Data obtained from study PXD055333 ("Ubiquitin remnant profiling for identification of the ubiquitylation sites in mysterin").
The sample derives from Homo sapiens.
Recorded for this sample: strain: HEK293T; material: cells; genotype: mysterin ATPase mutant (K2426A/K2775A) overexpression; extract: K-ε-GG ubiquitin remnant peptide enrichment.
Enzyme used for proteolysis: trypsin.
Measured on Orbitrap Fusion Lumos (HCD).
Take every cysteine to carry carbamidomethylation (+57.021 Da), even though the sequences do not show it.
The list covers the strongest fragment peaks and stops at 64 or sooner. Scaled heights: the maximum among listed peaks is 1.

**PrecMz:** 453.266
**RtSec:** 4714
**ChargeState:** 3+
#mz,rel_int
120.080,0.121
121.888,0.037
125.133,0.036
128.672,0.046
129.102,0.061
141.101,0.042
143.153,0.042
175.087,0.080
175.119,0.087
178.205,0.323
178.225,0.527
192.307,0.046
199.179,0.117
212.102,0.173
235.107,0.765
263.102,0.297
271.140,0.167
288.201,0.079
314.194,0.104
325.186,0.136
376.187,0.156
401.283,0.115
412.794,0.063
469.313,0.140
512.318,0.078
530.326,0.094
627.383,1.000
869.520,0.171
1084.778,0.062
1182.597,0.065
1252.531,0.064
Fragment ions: 120.080 immonium F; 175.119 y1; 235.107 a2; 263.102 b2; 288.201 y2; 314.194 y5^2; 376.187 b3; 401.283 y3; 469.313 int. LLK[+114.0429]; 512.318 y4-18; 530.326 y4; 627.383 y5; 869.520 y6
Potential peptides:
- DFLLK[+114.0429]PELLR [99%]
Formula: C63H104N16O17 | Theoretical neutral mass: 1356.7765 Da | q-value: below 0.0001 | Measured neutral mass: 1356.776 Da